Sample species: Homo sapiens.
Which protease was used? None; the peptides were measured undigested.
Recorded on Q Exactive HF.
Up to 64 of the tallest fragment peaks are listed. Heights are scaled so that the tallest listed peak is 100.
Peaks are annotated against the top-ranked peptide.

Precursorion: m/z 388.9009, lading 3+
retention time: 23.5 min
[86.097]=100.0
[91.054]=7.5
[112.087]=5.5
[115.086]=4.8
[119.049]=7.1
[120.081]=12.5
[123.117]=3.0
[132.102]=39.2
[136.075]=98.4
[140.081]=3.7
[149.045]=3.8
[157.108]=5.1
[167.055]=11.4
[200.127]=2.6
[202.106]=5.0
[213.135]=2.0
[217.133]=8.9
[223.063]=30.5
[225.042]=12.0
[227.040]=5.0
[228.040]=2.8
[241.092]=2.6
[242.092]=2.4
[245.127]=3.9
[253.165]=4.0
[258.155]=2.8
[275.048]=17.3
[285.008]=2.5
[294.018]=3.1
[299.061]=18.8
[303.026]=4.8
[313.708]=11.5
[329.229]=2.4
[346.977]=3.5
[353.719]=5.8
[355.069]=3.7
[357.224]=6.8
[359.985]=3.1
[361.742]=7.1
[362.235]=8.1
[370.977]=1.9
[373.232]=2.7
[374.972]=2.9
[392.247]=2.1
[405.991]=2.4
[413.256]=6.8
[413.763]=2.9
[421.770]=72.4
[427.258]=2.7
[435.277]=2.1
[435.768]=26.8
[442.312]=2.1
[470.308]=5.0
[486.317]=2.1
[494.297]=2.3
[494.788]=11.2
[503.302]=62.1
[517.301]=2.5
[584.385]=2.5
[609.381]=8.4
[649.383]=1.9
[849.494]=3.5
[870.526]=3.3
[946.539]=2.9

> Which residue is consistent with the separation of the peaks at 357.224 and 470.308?
That is a gap of 113.084, so it matches leucine or isoleucine (L/I) (residue mass 113.084).

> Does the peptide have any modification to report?
No modification to report.

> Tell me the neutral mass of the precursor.
1163.681 Da = 3 × (m/z − 1.00728).

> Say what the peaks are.
imm L/I at 86.097, imm R-NH3 at 112.087, imm F at 120.081, y(1) at 132.102, imm Y at 136.075, int. PF-CO at 217.133, int. PF at 245.127, b(2) at 258.155, b(5)^2+ at 313.708, a(3) at 329.229, b(6)-NH3^2+ at 353.719, b(3) at 357.224, b(6)^2+ at 362.235, b(7)-NH3^2+ at 427.258, b(7)^2+ at 435.768, a(4) at 442.312, b(4) at 470.308, b(8)^2+ at 517.301, b(5)-NH3 at 609.381, b(7) at 870.526

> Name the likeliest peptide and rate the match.
RTVIRPFYL [firm, 99%]

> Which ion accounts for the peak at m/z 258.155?
The annotation at m/z 258.155 is b(2), which stands for the first 2 residues (RT), charge 1+.

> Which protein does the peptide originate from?
Galectin-3-binding protein (LGALS3BP, Q08380), residues 570 to 578.

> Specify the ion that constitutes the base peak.
m/z 86.097: imm L/I, the immonium ion of leucine or isoleucine.

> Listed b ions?
b2, b3, b4, b5, b6, b7 and b8.